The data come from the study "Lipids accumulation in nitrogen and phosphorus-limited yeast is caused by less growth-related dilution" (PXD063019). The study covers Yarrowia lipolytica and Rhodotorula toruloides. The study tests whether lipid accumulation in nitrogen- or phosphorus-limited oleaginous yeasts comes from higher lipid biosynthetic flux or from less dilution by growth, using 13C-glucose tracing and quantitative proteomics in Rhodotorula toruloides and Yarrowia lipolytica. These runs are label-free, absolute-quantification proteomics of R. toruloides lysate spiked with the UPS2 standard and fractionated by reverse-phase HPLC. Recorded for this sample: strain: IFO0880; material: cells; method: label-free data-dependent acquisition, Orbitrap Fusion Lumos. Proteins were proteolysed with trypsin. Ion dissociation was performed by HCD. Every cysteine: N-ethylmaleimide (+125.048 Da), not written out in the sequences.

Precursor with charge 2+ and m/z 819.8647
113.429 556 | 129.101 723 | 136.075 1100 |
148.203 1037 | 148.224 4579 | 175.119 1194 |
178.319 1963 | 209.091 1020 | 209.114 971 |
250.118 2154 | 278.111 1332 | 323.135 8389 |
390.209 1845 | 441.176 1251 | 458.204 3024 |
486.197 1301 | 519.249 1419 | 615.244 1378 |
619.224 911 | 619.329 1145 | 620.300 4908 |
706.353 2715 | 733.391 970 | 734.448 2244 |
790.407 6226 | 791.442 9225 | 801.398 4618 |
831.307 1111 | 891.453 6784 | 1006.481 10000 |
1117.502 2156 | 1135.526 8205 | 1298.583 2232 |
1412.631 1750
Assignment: EPNYEDTGITENTR, probability 99%
PTMs: none
Molecular formula: C67H103N19O29
Calculated mass: 1637.7169 Da
Error: -1.3 ppm
Matched intensity: 62%
Bond coverage: 11 of 13
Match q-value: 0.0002
Measured neutral mass: 1637.715 Da
Order taken from the database: E1-P2, N12-T13
Peak annotations:
136.075 → Imm-Y
175.119 → y1
209.091 → b2-H2O
323.135 → b3-H2O
390.209 → y3
486.197 → b4-H2O
519.249 → y4
615.244 → b5-H2O
620.300 → y5
733.391 → y6
790.407 → y7
831.307 → b7-H2O
891.453 → y8
1006.481 → y9
1117.502 → y10-H2O
1135.526 → y10
1298.583 → y11
1412.631 → y12